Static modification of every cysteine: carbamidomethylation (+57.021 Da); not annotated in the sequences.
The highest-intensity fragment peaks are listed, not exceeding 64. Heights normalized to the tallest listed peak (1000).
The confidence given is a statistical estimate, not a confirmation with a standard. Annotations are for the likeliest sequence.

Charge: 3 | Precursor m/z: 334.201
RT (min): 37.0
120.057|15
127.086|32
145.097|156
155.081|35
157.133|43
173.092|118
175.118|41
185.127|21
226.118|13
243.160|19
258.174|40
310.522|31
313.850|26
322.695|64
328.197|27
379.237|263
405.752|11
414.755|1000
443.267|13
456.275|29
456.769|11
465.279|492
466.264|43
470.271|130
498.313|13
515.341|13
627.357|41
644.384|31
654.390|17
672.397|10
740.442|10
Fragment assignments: y(7)^2+ at 414.755, y(8)^2+ at 465.279, y(6)^2+ at 379.237, a(2) at 145.097, EALR internal at 470.271, b(2) at 173.092, y(5)^2+ at 322.695, AI-CO internal at 157.133, y(1) at 175.118, y(5)-NH3 at 627.357, y(4)^2+ at 258.174, b(2)-H2O at 155.081, y(8)^3+ at 310.522, y(5) at 644.384, y(8)-H2O^2+ at 456.275, p-H2O^3+ at 328.197, AI internal at 185.127, y(4) at 515.341, y(4)-NH3 at 498.313, b(3)-H2O at 226.118, y(7)-H2O^2+ at 405.752, y(8)-NH3^2+ at 456.769, y(6)-NH3 at 740.442
Putative IDs:
  ATAIEALRR, probability 0.99
Calculated monoisotopic mass: 999.5825 Da | Backbone bonds with an ion: 6 of 8 | Observed mass: 999.581 Da | Stretches of unproven order: A6-R8

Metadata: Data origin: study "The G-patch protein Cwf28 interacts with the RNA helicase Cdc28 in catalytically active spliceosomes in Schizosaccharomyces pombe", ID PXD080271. Sample species: Schizosaccharomyces pombe. Sample conditions: strain: h- cwf28-TAP::KanMX4; genotype: Cwf28 C-terminally TAP-tagged; material: tandem affinity purification eluate from cells; treatment: bait: Cwf28-TAP; medium: YE + 5S, 32 °C; extract: tandem affinity purification, tryptic digest. Proteolysis: trypsin. Fragment spectra were generated by HCD and measured on LTQ Orbitrap Elite.